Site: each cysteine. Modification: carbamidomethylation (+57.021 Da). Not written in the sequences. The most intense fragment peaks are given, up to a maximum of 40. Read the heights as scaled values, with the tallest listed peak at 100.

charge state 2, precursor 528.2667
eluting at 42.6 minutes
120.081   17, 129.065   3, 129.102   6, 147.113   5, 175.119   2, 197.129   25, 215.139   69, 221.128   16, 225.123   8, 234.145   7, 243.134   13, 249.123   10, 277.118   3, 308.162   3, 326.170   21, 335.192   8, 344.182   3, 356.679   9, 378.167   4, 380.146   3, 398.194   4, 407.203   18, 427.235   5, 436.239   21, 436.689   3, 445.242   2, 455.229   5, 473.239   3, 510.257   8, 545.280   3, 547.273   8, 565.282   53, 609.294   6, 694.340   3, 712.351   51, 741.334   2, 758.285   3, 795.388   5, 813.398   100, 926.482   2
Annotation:
y1: 147.113
y2: 234.145
y3: 335.192
y4: 436.239
y5: 565.282
y6: 712.351
y6++: 356.679
y7: 813.398
y7++: 407.203
y8: 926.482
b2: 243.134
b3: 344.182
y1-H2O: 129.102
y5-H2O: 547.273
y6-H2O: 694.340
y7-H2O: 795.388
y7-H2O++: 398.194
y8-NH3++: 455.229
b2-H2O: 225.123
b3-H2O: 326.170
b4-H2O: 473.239
a2: 215.139
internal TF-CO: 221.128
internal TF: 249.123
internal FE: 277.118
internal TFE: 378.167
immonium F: 120.081
Candidate: EITFETTSK (confidence 0.99)
Modified residues: none
Precursor error: +0.6 ppm
Backbone bonds with an ion: 8 of 8
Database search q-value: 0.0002
Organism: Schizosaccharomyces pombe
Order not shown by the fragments: none

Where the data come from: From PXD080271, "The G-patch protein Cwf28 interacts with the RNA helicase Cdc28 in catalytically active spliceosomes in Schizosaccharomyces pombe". Taxonomy: Schizosaccharomyces pombe. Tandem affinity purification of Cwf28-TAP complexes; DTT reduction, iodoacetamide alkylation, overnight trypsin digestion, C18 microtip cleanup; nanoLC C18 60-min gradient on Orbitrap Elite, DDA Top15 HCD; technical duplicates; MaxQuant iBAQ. The sample: strain: h- cwf28-TAP::KanMX4; genotype: Cwf28 C-terminally TAP-tagged; material: tandem affinity purification eluate from cells; treatment: bait: Cwf28-TAP; medium: YE + 5S, 32 °C; extract: tandem affinity purification, tryptic digest. Proteins were proteolysed with trypsin. Mass spectrometer LTQ Orbitrap Elite, fragmentation HCD.